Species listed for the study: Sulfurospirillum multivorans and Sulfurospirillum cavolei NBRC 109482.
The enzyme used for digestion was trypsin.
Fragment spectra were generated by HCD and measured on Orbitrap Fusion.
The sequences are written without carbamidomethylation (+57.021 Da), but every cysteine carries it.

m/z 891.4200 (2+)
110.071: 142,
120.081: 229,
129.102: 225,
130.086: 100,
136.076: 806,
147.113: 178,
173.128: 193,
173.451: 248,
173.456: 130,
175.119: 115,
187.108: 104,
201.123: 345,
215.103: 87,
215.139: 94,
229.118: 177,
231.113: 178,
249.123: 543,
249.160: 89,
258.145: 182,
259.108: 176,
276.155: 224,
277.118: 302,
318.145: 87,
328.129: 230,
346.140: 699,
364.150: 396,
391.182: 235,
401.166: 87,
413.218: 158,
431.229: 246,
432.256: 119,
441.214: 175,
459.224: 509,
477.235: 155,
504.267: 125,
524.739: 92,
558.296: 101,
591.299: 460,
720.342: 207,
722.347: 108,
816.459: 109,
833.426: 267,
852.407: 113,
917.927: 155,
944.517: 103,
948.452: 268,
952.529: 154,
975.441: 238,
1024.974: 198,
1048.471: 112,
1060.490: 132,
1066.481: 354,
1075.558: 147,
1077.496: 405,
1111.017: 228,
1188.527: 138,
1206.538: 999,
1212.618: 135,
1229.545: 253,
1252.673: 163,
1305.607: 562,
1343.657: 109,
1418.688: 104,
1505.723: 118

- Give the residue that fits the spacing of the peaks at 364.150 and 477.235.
  That is a gap of 113.085, so it matches leucine or isoleucine (L/I) (residue mass 113.084).

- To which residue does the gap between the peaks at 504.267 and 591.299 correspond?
  The two peaks differ by 87.032; this matches serine (S), residue mass 87.032.

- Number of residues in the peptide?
  It contains 15 residues.

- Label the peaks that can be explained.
  147.113 -> y1 | 276.155 -> y2 | 391.182 -> y3 | 504.267 -> y4 | 591.299 -> y5 | 720.342 -> y6 | 833.426 -> y7 | 948.452 -> y8 | 1077.496 -> y9 | 1206.538 -> y10 | 1305.607 -> y11 | 1418.688 -> y12 | 1505.723 -> y13 | 277.118 -> b2 | 364.150 -> b3 | 477.235 -> b4 | 129.102 -> y1-H2O | 130.086 -> y1-NH3 | 258.145 -> y2-H2O | 1188.527 -> y10-H2O | 259.108 -> b2-H2O | 346.140 -> b3-H2O | 459.224 -> b4-H2O | 558.296 -> b5-H2O | 249.123 -> a2 | 173.128 -> internal-SL-CO | 201.123 -> internal-SL | 229.118 -> internal-VE | 120.081 -> imm. F

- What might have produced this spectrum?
  EFSLVEEDLESLDEK (0.99)

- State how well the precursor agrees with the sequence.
  The mass error is 0.0 ppm, as the calculated m/z is 891.4200.

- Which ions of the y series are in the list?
  y1, y2, y3, y4, y5, y6, y7, y8, y9, y10, y11, y12 and y13.